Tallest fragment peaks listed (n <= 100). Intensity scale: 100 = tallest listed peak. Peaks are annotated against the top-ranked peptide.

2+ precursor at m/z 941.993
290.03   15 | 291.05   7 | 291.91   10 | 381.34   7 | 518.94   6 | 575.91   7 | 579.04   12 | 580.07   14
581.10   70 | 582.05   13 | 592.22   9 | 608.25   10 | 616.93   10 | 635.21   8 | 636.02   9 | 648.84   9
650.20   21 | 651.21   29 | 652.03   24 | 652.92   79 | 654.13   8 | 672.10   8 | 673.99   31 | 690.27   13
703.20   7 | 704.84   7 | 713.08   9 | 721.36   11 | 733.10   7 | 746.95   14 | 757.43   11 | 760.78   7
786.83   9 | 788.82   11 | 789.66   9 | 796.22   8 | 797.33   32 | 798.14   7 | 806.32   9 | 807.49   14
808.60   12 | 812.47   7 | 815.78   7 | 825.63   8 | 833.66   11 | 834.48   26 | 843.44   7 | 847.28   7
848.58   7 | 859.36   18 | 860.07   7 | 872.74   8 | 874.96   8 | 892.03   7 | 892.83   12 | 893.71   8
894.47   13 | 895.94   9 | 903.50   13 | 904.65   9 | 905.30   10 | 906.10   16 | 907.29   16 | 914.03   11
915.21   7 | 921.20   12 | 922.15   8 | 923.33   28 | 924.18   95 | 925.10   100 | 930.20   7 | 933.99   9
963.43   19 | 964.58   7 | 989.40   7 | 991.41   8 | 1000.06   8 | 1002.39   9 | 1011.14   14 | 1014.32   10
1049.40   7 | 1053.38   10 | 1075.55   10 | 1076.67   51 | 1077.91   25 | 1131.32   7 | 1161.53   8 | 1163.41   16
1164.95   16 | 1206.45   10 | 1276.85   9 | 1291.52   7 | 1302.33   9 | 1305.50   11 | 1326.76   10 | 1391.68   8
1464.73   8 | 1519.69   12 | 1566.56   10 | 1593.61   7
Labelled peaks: 592.22 [y5]; 721.36 [y6]; 834.48 [y7]; 963.43 [y8]; 1076.67 [y9]; 1276.85 [y11]; 1391.68 [y12]; 1519.69 [y13]; 760.78 [y13^2+]; 807.49 [b7]; 1049.40 [b9]; 1291.52 [b11]; 690.27 [b6-18]; 903.50 [b8-17]; 904.65 [b8-17 isotope]; 964.58 [y8 isotope]
Proposed peptides: {"YSLQDTVLELEFQGIK": "90%"}
Chemical formula: C86H135N19O28 | Theoretical neutral mass: 1881.9724 Da | Explained intensity: 15% | Backbone bonds with an ion: 8 of 15 | Observed mass: 1881.971 Da | Residues the ladder does not order: Y1-L3, T6-V7, F12-K16

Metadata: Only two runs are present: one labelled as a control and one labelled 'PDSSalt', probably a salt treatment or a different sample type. Peptides were generated by digestion with trypsin. Ion dissociation was performed by CID. Fragments were measured at unit resolution, so match them within 0.5 m/z.